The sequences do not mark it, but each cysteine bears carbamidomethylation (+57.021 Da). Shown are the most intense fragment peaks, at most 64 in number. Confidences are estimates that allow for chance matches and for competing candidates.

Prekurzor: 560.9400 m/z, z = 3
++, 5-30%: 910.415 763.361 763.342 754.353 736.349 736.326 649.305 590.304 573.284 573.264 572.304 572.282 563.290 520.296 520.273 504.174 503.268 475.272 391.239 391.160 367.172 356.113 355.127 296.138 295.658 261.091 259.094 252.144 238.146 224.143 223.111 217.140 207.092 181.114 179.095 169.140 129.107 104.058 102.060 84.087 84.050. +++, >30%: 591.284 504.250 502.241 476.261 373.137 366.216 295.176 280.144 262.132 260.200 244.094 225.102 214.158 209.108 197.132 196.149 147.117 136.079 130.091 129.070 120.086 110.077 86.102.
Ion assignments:
y1 147.117
y2 260.200
y3 391.239
y4 520.273
y5 649.305
y6 763.361
y7 910.415
y1-NH3 130.091
b2-H2O 224.143
b3-H2O 295.176
b4-H2O 366.216
b5-H2O 503.268
b5-NH3 504.250
b5-H2O++ 252.144
b6-H2O 590.304
b6-NH3 591.284
b6-H2O++ 295.658
b6-NH3++ 296.138
b7-NH3 754.353
b10-H2O++ 572.282
a2 214.158
internal AAH 280.144
internal NEE-H2O 355.127
internal AAHS 367.172
internal NEE 373.137
internal FNE 391.160
internal NEEM 504.174
Ranked matches: {"QIAAHSYFNEEMIK": "firm"}
PTMs: none | Formula: C75H113N19O23S | Monoisotopic mass: 1679.7977 Da | Error: +0.3 ppm | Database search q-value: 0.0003 | Protein match: Oxygen-insensitive NADPH nitroreductase (rdxA, O25608) | Protein positions: 65-78 | Precursor neutral mass: 1679.798 Da

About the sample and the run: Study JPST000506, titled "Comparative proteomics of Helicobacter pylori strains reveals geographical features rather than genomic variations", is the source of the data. Digestion protease: trypsin.